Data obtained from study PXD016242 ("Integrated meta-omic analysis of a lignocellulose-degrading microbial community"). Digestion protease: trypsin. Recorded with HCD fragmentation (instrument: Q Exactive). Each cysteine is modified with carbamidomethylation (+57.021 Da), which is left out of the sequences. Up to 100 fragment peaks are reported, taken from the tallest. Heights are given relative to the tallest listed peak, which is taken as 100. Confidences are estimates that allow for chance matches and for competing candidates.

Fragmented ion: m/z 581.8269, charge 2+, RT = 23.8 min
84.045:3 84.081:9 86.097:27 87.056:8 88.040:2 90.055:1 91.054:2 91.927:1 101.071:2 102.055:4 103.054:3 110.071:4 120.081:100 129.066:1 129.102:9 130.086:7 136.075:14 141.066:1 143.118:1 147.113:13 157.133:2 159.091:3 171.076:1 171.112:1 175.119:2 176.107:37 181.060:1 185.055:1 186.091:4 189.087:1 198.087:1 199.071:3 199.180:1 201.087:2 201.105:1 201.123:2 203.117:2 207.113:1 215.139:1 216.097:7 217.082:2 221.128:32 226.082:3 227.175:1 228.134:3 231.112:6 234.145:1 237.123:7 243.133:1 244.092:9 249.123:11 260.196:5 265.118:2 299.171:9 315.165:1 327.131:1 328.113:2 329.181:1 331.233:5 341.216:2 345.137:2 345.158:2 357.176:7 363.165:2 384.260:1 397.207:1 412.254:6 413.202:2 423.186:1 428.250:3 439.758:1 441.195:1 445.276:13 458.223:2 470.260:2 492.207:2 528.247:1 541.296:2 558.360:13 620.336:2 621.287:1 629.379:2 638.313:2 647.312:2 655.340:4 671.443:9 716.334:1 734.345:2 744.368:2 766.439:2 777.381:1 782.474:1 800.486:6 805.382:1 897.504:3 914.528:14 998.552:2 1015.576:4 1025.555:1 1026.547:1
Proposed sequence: FTNELINAIK (0.99)
Molecular formula: C53H87N13O16
Calculated mass: 1161.6394 Da
Intensity explained: 72%
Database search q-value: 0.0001
From protein: Chromosomal replication initiator protein DnaA (dnaA, A3DHZ4)
Measured neutral mass: 1161.639 Da
Residues the ladder does not order: none
Explained peaks:
147.113  y1
260.196  y2
331.233  y3
445.276  y4
558.360  y5
671.443  y6
800.486  y7
914.528  y8
1015.576  y9
249.123  b2
363.165  b3
492.207  b4
129.102  y1-18
130.086  y1-17
428.250  y4-17
782.474  y7-18
897.504  y8-17
998.552  y9-17
231.112  b2-18
345.158  b3-18
221.128  a2
198.087  internal-TN-18
199.180  internal-LI-28
215.139  internal-EL-28
216.097  internal-TN
226.082  internal-NE-18
227.175  internal-LI
228.134  internal-IN
243.133  internal-EL
244.092  internal-NE
299.171  internal-INA
327.131  internal-TNE-18
341.216  internal-LIN
345.137  internal-TNE
357.176  internal-NEL
412.254  internal-LINA
458.223  internal-TNEL
470.260  internal-NELI
84.045  imm. E-18
84.081  imm. K-17
86.097  imm. L/I
87.056  imm. N
102.055  imm. E
120.081  imm. F